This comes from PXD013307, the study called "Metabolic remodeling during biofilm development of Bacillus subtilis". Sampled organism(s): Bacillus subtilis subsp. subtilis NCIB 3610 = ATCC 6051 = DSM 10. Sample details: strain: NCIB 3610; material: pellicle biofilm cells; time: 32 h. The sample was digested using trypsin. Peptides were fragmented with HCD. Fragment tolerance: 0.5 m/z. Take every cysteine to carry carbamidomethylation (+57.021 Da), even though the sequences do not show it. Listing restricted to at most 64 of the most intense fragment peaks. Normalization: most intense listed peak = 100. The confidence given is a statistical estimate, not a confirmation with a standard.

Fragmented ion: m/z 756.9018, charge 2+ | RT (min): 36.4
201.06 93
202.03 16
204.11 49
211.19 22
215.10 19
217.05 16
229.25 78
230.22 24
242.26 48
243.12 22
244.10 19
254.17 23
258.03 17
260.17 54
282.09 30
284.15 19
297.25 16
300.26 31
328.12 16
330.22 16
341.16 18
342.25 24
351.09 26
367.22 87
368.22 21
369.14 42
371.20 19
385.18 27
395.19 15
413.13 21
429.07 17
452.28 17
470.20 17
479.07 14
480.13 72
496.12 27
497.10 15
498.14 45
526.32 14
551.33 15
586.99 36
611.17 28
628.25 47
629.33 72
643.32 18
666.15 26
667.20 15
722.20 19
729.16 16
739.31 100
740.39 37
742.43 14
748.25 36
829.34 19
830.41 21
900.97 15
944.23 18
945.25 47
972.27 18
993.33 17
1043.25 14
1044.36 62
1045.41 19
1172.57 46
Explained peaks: 201.06 is a2 | 367.22 is y3 | 229.25 is b2 | 204.11 is y2 | 748.25 is precursor-H2O 2+ | 496.12 is y4 | 666.15 is y6 | 342.25 is b3 | 211.19 is b2-H2O | 368.22 is y3 isotope | 830.41 is b7-NH3 | 829.34 is y7 | 944.23 is y8 | 470.20 is b4 | 452.28 is b4-H2O | 551.33 is b5-H2O | 1043.25 is y9
Peptide: EVIKVDYGLEYGK - 0.99
Modifications: none
Molecular formula: C70H109N15O22
Calculated mass: 1511.7872 Da
Precursor mass error: +1.2 ppm
Bond coverage: 9 of 12
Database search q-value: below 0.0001
From protein: Adenine phosphoribosyltransferase (apt, O34443)
Taxon: Bacillus subtilis
Precursor neutral mass: 1511.789 Da
Order not shown by the fragments: E1-V2, G8-L9, G12-K13